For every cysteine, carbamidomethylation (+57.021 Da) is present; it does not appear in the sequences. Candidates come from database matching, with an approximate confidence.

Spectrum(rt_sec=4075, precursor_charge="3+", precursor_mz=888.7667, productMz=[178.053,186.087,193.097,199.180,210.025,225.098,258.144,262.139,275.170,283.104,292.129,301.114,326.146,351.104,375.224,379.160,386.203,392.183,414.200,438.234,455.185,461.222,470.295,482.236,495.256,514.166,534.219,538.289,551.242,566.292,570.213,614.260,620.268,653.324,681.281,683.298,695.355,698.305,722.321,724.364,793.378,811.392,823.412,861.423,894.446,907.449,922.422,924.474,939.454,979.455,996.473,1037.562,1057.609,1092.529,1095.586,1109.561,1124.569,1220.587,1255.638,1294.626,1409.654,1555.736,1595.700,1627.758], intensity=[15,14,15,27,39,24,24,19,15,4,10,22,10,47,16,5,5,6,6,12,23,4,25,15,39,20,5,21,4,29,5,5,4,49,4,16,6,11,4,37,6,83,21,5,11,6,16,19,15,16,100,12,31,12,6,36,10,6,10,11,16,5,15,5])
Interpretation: LLKDPNNELSMN(deam)GQLGQSASAGYQK
P(correct): 0.98
Alternatives: n/a
Modified residues: deamidation on N12
Elemental formula: C112H182N32O41S
Calculated mass: 2663.2861 Da
Precursor error: -2.9 ppm
Intensity explained: 64%
Bond coverage: 15 of 24
Species: Salmo salar
Order not shown by the fragments: L1-D4, P5-E8, S10-M11, G13-Q14, Q24-K25
What each peak is: 996.473 = y10+, 811.392 = y8+, 653.324 = y6+, 495.256 = y4+, 724.364 = y7+, 1109.561 = y11+, 566.292 = y5+, 199.180 = a2+, 470.295 = b4+, 258.144 = y2-NH3+, 455.185 = int. PNNE, 301.114 = int. N(deam)GQ, 924.474 = b8+, 922.422 = y9-NH3+, 979.455 = y10-NH3+, 1409.654 = y14+, 939.454 = y9+, 275.170 = y2+, 186.087 = int. GQ, 1037.562 = b9+, 438.234 = y3+, 1092.529 = y11-NH3+, 1294.626 = y13+, 326.146 = int. PNN, 1255.638 = b11+, 292.129 = int. YQ, 414.200 = int. N(deam)GQL, 907.449 = b8-NH3+, 793.378 = y8-H2O+, 1220.587 = y12-NH3+, 379.160 = int. SAGY, 386.203 = int. LGQS, 1555.736 = b14+, 1627.758 = y16+, 461.222 = y9-H2O++

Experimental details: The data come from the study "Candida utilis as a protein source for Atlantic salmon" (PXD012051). The biological source of the sample is Salmo salar. Recorded for this sample: material: blood plasma. Proteins were cut into peptides with trypsin. The mass spectrometer used for acquisition was Q Exactive.